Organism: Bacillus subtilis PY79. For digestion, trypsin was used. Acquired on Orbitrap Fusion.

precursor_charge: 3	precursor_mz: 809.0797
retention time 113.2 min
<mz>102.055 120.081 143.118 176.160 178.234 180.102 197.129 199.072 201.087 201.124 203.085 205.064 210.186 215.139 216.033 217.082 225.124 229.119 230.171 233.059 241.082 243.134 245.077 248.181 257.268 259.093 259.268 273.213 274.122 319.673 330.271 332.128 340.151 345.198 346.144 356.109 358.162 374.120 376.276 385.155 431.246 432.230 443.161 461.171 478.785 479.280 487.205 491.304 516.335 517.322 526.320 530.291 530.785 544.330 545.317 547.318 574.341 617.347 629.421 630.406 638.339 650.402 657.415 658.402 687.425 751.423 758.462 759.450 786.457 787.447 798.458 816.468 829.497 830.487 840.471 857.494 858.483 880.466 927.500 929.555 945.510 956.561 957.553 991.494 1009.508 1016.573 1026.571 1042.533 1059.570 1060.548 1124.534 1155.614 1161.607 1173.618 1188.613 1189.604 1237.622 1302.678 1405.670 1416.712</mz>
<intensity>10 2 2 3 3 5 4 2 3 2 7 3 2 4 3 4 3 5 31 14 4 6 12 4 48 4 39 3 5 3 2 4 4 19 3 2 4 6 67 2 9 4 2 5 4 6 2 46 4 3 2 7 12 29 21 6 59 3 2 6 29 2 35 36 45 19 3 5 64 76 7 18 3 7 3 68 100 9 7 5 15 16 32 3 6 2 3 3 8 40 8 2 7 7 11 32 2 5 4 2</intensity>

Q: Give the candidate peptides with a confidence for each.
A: (+229.16)-NSLIEAVCELDEELM(+15.99)DK(+229.16)
Chance of being right: 99%
Other possibilities: -

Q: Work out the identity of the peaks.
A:
imm(E): 102.055
whole tag: 230.171
AVC internal: 274.122
y(3)++: 319.673
VCE internal: 332.128
ELD-H2O internal: 340.151
CEL internal: 346.144
DEE-H2O internal: 356.109
ELD internal: 358.162
DEE internal: 374.120
y(1): 376.276
b(2): 431.246
CELD internal: 461.171
ELDE internal: 487.205
y(2): 491.304
a(3): 516.335
b(3)-H2O: 526.320
b(3): 544.330
y(3)-CH4SO: 574.341
a(4): 629.421
y(3): 638.339
b(4): 657.415
y(4)-CH4SO: 687.425
y(4): 751.423
a(5): 758.462
b(5): 786.457
y(5)-CH4SO: 816.468
a(6): 829.497
b(6)-NH3: 840.471
b(6): 857.494
y(5): 880.466
y(6)-CH4SO: 945.510
b(7): 956.561
y(6)-H2O: 991.494
y(6): 1009.508
b(8): 1059.570
y(7): 1124.534
y(8)-CH4SO: 1173.618
b(9): 1188.613
y(8): 1237.622
y(10)-CH4SO: 1405.670